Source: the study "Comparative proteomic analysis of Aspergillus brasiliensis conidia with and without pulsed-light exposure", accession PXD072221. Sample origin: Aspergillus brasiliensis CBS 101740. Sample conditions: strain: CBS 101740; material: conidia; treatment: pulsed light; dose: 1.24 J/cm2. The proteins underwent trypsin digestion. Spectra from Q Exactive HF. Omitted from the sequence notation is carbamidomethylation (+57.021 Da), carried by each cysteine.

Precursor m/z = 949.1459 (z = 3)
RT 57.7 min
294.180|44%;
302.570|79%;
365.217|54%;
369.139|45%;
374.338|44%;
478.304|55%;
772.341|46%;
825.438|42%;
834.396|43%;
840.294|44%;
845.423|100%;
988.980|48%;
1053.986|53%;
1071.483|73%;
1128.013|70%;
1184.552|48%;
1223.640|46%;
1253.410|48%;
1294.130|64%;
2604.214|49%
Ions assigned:
* 294.180 = y2
* 365.217 = y3
* 478.304 = y4
* 845.423 = y17^2+
* 988.980 = y20^2+
* 1071.483 = b21^2+
* 1128.013 = b22^2+
* 1184.552 = b23^2+
* 1294.130 = y25-17^2+
* 2604.214 = y25
Possible peptides: {"KIQQELETADAGSDHDASTSGLLLAFK": "90%"}
Mods: none | Monoisotopic mass: 2844.4141 Da | Error: +0.6 ppm | Matched intensity: 55% | Bonds covered: 8 of 26 | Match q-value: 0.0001 | Protein match: Glucose-6-phosphate isomerase (ASPBRDRAFT_43188, A0A1L9UJF7) | Species: Aspergillus brasiliensis | Neutral mass: 2844.416 Da